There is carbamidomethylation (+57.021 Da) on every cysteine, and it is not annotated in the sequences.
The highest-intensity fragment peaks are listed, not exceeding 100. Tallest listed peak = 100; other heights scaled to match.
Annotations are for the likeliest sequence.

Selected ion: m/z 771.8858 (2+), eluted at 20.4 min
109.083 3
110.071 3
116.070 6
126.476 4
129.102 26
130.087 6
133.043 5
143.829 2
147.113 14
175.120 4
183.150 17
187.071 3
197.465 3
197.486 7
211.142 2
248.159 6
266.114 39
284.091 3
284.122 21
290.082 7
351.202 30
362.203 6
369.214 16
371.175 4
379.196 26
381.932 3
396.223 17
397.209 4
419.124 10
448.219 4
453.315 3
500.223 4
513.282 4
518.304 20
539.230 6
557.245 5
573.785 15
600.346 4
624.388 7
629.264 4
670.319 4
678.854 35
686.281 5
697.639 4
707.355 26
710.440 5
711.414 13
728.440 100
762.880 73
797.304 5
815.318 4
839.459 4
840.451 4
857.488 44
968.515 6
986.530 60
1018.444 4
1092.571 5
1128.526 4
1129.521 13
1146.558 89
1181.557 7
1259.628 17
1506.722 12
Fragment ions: y1 +K (147.11); y2 +T (248.16); y3 +N (362.20); y4 +R (518.30); y6 +PI (728.44); y7 +E (857.49); y8 +E (986.53); y9 +C (1146.56); y9^2 (573.79); y10 +L (1259.63); y11^2 +P (678.85); y12^2 +G (707.36); b2 +EG (187.07); b3 +P (284.12); b4 +L (397.21); b5 +C (557.25); b6 +E (686.28); b7 +E (815.32); b10 +PIR (1181.56); y1-H2O (129.10); y1-NH3 (130.09); y6-H2O (710.44); y6-NH3 (711.41); y7-H2O (839.46); y7-NH3 (840.45); y8-H2O (968.52); y9-H2O (1128.53); y9-NH3 (1129.52); b3-H2O (266.11); b4-H2O (379.20); b5-H2O (539.23); b7-H2O (797.30); a4 (369.21); precursor-H2O^2 (762.88); int CE (290.08); int PLC (371.18); int CEE (419.12); int PLCEE (629.26); Imm-C(cam) (133.04)
Match: EGPLCEEPIRNTK
Probability: 99%
PTMs: only the fixed ones
Matched intensity: 83%
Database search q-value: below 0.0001
Source protein: Tr-type G domain-containing protein (SMACR_05788, A0A8S8ZHF0)
Location: 791-803
Taxon: Sordaria macrospora
Order not shown by the fragments: P8-I9

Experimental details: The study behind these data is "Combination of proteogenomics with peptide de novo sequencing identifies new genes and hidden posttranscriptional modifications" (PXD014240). In terms of species, the sample is from Sordaria macrospora. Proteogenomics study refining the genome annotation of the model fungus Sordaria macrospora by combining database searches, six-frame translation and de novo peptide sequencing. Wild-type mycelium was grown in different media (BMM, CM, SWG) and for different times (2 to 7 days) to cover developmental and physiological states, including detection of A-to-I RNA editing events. Experimental condition: strain: R19027 (wild type); genotype: wild type; genome: PRJNA391581; material: mycelium; time: 7 days; medium: BMM liquid medium; method: trypsin digestion, pH 8. Digestion was done with trypsin.